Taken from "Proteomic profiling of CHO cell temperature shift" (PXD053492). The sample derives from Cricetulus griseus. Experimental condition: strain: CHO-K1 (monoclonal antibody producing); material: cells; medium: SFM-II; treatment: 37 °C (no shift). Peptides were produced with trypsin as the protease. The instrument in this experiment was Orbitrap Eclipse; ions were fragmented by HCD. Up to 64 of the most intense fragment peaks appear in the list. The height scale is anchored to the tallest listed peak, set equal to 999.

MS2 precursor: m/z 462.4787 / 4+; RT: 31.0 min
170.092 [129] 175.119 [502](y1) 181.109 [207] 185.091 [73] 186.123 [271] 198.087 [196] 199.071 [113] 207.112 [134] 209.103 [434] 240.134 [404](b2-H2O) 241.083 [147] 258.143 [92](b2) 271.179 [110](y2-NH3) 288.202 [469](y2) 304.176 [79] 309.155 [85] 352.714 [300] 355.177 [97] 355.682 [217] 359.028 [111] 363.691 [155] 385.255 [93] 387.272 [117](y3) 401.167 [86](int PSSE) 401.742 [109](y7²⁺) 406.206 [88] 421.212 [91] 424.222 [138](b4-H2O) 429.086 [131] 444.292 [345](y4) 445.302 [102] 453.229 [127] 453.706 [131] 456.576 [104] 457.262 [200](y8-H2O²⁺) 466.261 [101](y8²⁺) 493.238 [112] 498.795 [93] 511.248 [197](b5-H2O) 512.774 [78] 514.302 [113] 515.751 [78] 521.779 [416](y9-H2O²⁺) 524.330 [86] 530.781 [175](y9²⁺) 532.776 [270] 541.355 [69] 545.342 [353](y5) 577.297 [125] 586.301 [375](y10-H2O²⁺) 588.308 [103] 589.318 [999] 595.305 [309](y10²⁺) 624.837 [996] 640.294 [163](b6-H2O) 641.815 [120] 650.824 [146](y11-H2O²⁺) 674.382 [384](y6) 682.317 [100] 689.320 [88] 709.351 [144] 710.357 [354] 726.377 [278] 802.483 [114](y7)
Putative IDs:
  EKPSSEEEEKETGVLR (99%)
Modified residues: none
Elemental formula: C76H127N21O32
Calculated mass: 1845.8956 Da
Precursor mass error: -5.4 ppm
Matched intensity: 40%
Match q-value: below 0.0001